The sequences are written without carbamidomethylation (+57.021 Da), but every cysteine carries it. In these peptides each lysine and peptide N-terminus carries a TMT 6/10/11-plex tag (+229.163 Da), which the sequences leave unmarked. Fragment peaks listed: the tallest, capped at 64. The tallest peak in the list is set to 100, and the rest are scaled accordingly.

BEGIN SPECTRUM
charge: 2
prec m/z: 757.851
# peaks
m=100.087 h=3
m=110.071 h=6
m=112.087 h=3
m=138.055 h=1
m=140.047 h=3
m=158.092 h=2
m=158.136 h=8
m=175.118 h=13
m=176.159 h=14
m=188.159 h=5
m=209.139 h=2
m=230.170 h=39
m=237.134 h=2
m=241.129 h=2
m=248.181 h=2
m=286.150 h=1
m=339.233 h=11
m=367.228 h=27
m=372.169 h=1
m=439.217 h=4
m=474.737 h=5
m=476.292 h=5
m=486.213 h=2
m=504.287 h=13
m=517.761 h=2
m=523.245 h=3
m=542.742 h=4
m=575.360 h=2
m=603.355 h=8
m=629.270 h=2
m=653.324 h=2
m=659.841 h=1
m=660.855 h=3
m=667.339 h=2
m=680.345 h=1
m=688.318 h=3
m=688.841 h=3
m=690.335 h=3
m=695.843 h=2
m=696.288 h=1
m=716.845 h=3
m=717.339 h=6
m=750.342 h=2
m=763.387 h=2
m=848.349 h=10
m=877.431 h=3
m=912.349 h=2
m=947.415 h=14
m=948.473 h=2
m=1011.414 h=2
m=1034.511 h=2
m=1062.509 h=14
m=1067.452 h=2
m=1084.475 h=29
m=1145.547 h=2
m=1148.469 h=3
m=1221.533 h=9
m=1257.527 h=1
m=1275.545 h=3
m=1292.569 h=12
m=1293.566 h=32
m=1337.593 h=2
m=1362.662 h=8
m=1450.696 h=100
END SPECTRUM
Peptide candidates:
- HHVCNANM(ox)MR | tentative
- HHVCNANMM(ox)R | tentative
The site of the modification is ambiguous.
From protein: deoxyhypusine synthase (NEMVEDRAFT_v1g172583, A7SNR4); Location: 288-297; Species: Nematostella vectensis; Measured neutral mass: 1513.687 Da
Matched peaks (top candidate):
- tag ion, 230.170
- y9-CH4SO, 1084.475
- b1, 367.228
- b7, 1062.509
- y8-CH4SO, 947.415
- b2, 504.287
- y1, 175.118
- a1, 339.233
- y7-CH4SO, 848.349
- b3, 603.355
- immonium H, 110.071
- a2, 476.292
- b6^2, 474.737
- b5^2, 439.217
- b7-NH3^2, 523.245
- y9, 1148.469
- b5, 877.431
- y6-CH4SO, 688.318
- immonium R-NH3, 112.087
- a7, 1034.511
- y1-NH3, 158.092
- y7, 912.349
- b4, 763.387
- a3, 575.360
- b8-CH4SO, 1145.547
- b6, 948.473
- y8, 1011.414

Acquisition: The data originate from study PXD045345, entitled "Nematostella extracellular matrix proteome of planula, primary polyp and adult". Material from Nematostella vectensis was analysed. Experimental condition: material: decellularized mesoglea (extracellular matrix). enzyme=trypsin. MS used: Q Exactive.